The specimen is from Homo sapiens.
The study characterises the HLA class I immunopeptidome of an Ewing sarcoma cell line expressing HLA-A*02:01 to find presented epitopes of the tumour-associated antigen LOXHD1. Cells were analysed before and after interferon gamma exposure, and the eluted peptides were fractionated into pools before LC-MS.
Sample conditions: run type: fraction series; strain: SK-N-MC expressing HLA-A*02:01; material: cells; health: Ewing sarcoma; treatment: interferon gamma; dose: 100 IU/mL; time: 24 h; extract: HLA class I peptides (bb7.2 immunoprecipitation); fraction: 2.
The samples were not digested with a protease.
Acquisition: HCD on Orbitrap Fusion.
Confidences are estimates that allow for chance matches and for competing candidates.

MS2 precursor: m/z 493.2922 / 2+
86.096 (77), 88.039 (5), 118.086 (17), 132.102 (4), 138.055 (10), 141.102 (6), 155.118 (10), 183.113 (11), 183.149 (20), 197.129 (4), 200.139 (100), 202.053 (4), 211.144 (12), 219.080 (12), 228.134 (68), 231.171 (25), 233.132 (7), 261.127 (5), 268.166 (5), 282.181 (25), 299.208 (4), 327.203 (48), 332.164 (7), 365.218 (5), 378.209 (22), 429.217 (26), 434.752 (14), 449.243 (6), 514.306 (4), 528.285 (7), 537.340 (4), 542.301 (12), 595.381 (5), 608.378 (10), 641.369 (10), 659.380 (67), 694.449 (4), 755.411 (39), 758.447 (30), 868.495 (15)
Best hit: NIVPIAM(ox)LV [0.99]
Chemical formula: C45H80N10O12S; Calculated monoisotopic mass: 984.5678 Da; Error: +2.1 ppm; Bonds covered: 6 of 8; Source protein: NADH-ubiquinone oxidoreductase chain 4L (MT-ND4L, P03901); Observed mass: 984.570 Da; Residues whose order the peaks leave open: N1-I2, P4-I5
Fragment ions:
86.096  imm L/I
118.086  y1
183.149  internal PI-CO
197.129  internal VP
200.139  a2
211.144  internal PI
219.080  internal AM(ox)
228.134  b2
231.171  y2
233.132  internal M(ox)L-CO
261.127  internal M(ox)L
282.181  internal PIA
299.208  a3
327.203  b3
332.164  internal IAM(ox)
378.209  y3
429.217  internal PIAM(ox)
449.243  y4
537.340  b5
542.301  internal PIAM(ox)L
595.381  y6-CH4SO
608.378  b6
659.380  y6
694.449  y7-CH4SO
755.411  b7
758.447  y7
868.495  b8